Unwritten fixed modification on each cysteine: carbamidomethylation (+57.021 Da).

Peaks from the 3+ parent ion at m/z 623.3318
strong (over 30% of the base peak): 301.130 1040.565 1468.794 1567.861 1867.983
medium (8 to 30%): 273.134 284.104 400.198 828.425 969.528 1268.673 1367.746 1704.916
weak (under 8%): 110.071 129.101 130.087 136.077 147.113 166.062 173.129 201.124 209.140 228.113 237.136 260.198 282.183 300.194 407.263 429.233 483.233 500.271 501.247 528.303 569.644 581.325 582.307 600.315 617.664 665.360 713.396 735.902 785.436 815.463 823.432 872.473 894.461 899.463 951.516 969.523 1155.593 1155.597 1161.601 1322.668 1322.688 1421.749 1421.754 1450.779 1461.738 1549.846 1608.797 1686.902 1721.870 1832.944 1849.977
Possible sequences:
1. YHVTVIDAPGHRDFIK, confident, 99%
Modified residues: none
Chemical formula: C86H130N24O23
Precursor mass error: -0.3 ppm
Intensity explained: 87%
Bond coverage: 12 of 15
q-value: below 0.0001
Precursor neutral mass: 1866.974 Da
Residues the ladder does not order: G10-D13
Assignments: 147.113 = y1 | 260.198 = y2 | 407.263 = y3 | 872.473 = y7 | 969.528 = y8 | 1040.565 = y9 | 1155.593 = y10 | 1268.673 = y11 | 1367.746 = y12 | 1468.794 = y13 | 1567.861 = y14 | 1704.916 = y15 | 301.130 = b2 | 400.198 = b3 | 501.247 = b4 | 600.315 = b5 | 713.396 = b6 | 828.425 = b7 | 899.463 = b8 | 1461.738 = b13 | 1608.797 = b14 | 1721.870 = b15 | 129.101 = y1-H2O | 130.087 = y1-NH3 | 951.516 = y8-H2O | 1450.779 = y13-H2O | 1549.846 = y14-H2O | 1686.902 = y15-H2O | 483.233 = b4-H2O | 582.307 = b5-H2O | 273.134 = a2 | 617.664 = precursor-NH3+++ | 1867.983 = precursor | 173.129 = VT-CO internal | 201.124 = VT internal | 209.140 = HV-CO internal | 237.136 = HV internal | 282.183 = VTV-H2O internal | 300.194 = VTV internal | 429.233 = TVID internal | 110.071 = immonium H | 136.077 = immonium Y

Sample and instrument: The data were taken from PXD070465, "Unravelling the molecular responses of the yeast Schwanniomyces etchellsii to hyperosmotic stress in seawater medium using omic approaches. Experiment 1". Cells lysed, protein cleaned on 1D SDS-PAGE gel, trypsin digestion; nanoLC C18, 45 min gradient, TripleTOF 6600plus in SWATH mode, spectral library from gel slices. Conditions of this sample: organism: Schwanniomyces etchellsii; strain: CECT 11406; material: yeast cells. Digestion: trypsin. Note that the instrument was TripleTOF 6600+.